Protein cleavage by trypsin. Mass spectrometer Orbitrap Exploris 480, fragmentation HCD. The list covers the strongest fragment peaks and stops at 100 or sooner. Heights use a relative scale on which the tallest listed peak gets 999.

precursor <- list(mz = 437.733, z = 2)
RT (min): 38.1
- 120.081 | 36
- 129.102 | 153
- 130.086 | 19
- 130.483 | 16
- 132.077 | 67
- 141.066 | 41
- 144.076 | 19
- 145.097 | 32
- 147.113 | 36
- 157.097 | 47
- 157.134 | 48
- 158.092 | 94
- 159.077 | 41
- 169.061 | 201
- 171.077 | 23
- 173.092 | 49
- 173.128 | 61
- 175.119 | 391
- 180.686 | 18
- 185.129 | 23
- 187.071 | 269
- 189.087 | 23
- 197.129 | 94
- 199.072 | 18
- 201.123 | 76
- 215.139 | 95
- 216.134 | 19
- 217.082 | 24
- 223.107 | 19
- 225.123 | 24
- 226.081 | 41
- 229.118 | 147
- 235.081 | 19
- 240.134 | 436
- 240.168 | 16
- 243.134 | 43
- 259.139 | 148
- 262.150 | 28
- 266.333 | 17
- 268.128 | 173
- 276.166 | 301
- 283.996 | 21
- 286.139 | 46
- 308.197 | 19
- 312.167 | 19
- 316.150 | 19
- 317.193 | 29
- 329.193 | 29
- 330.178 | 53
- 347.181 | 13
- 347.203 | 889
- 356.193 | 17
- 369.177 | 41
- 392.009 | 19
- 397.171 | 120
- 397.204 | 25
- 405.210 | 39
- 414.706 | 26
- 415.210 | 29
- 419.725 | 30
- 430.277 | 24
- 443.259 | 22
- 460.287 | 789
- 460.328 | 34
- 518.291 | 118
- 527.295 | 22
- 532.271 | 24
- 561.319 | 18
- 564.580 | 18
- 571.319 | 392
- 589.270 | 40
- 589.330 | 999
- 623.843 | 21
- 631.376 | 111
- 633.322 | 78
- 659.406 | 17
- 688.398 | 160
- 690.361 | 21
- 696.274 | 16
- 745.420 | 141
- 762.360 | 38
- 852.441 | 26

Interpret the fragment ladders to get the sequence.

Taking the precursor at m/z 437.733 with its charge of 2+, we get a neutral mass of 873.451 Da.

The y ladder begins at 19.018 (water plus a proton) and is read from the C-terminus:
y1 175.119: +156.101 = R
y2 276.166: +101.047 = T
y3 347.203: +71.037 = A
y4 460.287: +113.084 = L/I
y5 589.330: +129.043 = E
y6 688.398: +99.068 = V
y7 745.420: +57.022 = G
From the final y ion to the whole peptide (MH+): 129.04 = E

b series from the N-terminal end, starting value H+ (1.007):
b? 187.071: +186.064 = a mass that would fit W, or A + D, or E + G
b? 286.139: +99.068 = V

The peptide EGVELATR is the match, with a theoretical mass of 873.456 Da. Note that the steps do not separate L from I.

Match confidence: 99%
Peak identities: int(GV-28) at 129.102, int(AT-28) at 145.097, int(GV) at 157.097, int(LA-28) at 157.134, y1-17 at 158.092, a2 at 159.077, b2-18 at 169.061, int(AT) at 173.092, y1 at 175.119, int(LA) at 185.129, b2 at 187.071, int(VE-28) at 201.123, int(EL-28) at 215.139, int(EL-18) at 225.123, int(VE) at 229.118, int(EL) at 243.134, y2-17 at 259.139, b3-18 at 268.128, y2 at 276.166, b3 at 286.139, y3-18 at 329.193, y3-17 at 330.178, y3 at 347.203, b4-18 at 397.171, y4-17 at 443.259, y4 at 460.287, y5-18 at 571.319, y5 at 589.330, y6 at 688.398, y7 at 745.420